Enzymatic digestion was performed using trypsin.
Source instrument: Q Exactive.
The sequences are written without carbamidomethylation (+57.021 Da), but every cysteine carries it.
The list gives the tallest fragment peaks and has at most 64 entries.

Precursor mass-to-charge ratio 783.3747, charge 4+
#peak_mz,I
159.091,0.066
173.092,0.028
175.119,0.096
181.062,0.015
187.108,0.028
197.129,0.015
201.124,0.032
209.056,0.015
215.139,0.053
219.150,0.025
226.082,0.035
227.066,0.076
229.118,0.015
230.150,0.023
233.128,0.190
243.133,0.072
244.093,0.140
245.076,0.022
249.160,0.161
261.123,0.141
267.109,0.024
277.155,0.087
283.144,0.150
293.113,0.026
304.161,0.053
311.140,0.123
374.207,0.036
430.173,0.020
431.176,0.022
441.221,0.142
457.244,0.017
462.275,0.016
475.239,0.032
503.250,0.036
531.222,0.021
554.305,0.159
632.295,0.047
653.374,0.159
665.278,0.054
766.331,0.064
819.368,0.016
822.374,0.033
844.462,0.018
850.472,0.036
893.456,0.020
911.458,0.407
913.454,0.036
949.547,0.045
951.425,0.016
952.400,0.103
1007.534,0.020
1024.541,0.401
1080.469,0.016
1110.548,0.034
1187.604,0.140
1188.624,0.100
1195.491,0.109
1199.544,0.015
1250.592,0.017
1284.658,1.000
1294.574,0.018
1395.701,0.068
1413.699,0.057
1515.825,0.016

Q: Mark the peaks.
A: 175.119 is y1 | 304.161 is y2 | 441.221 is y3 | 554.305 is y4 | 653.374 is y5 | 911.458 is y7 | 1024.541 is y8 | 1187.604 is y9 | 1284.658 is y10 | 1413.699 is y11 | 244.093 is b2 | 430.173 is b3 | 531.222 is b4 | 822.374 is b6 | 951.425 is b7 | 1080.469 is b8 | 1195.491 is b9 | 893.456 is y7-H2O | 1395.701 is y11-H2O | 226.082 is b2-H2O | 227.066 is b2-NH3 | 201.124 is int(EV-CO) | 215.139 is int(LE-CO) | 229.118 is int(EV) | 230.150 is int(TK) | 233.128 is int(PY-CO) | 243.133 is int(LE) | 245.076 is int(ED) | 249.160 is int(YL-CO) | 261.123 is int(PY) | 267.109 is int(HE) | 277.155 is int(YL) | 283.144 is int(FY-CO) | 293.113 is int(YE) | 311.140 is int(FY) | 374.207 is int(PYL) | 503.250 is int(YLEP) | 632.295 is int(PYLEE) | 159.091 is immonium W

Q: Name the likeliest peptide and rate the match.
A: DQWTKYEEDVFYLEPYLEEVIHER
Est. probability: 99%
Next best: none in contention

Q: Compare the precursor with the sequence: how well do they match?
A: Error +2.9 ppm vs. calculated m/z 783.3725.

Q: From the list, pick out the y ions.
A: y1, y2, y3, y4, y5, y7, y8, y9, y10 and y11.

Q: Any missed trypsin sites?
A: 1, C-terminal to K5.

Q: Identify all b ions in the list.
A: b2, b3, b4, b6, b7, b8 and b9.